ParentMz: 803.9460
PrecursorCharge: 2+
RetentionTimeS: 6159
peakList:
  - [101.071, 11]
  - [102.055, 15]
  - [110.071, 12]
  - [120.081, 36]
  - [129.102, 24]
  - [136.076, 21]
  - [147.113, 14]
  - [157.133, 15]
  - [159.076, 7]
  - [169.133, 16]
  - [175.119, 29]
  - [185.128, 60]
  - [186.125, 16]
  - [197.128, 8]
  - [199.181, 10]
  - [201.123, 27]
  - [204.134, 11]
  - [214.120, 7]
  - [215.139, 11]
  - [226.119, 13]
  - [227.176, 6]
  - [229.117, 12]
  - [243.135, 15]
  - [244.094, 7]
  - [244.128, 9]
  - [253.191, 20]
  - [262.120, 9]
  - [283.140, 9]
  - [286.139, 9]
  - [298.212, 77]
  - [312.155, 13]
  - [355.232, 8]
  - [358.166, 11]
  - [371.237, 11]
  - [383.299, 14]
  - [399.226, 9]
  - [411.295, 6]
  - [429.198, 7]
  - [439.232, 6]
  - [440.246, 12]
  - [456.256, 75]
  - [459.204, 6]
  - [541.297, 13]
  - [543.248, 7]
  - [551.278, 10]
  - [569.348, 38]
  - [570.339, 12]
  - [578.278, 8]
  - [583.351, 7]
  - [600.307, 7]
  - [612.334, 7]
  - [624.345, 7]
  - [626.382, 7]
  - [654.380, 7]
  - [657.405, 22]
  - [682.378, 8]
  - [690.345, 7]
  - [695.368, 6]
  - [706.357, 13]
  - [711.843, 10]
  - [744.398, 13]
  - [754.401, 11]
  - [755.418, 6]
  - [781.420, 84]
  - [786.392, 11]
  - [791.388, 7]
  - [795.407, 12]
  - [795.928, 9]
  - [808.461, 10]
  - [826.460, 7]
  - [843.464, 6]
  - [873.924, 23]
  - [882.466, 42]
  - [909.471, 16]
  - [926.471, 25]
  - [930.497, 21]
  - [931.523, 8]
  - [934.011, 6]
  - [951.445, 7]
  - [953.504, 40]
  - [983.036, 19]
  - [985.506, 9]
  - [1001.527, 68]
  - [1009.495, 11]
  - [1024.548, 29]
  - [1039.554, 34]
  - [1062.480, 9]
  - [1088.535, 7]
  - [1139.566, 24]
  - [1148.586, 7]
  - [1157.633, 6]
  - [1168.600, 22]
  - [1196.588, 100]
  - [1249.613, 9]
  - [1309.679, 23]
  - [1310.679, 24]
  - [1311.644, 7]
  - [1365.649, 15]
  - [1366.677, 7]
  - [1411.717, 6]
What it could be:
#1 LALLGDAATPDLPPSR, 99%
Monoisotopic mass: 1605.8726 Da
Cleavages seen: 10 of 15
Peak labels: {"175.12": "y1+", "456.26": "y4+", "781.42": "y7+", "882.47": "y8+", "953.50": "y9+", "1024.55": "y10+", "1139.57": "y11+", "1196.59": "y12+", "1309.68": "y13+", "185.13": "b2+", "298.21": "b3+", "411.30": "b4+", "583.35": "b6+", "654.38": "b7+", "826.46": "b9+", "439.23": "y4-NH3+", "808.46": "b9-H2O+", "157.13": "a2+", "383.30": "a4+", "626.38": "a7+", "226.12": "AAT-H2O internal", "244.09": "GDA internal", "244.13": "AAT internal", "286.14": "LGD internal", "355.23": "ALLG internal", "399.23": "LLGD internal", "1310.68": "y13+ 13C"}

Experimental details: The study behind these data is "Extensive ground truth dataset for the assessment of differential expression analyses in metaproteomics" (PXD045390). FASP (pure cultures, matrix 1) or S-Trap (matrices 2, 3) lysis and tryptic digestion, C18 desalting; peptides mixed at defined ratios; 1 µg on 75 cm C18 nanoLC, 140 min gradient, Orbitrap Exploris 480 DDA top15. Peptides were produced with trypsin as the protease. Precursors were fragmented using HCD; instrument: Orbitrap Exploris 480.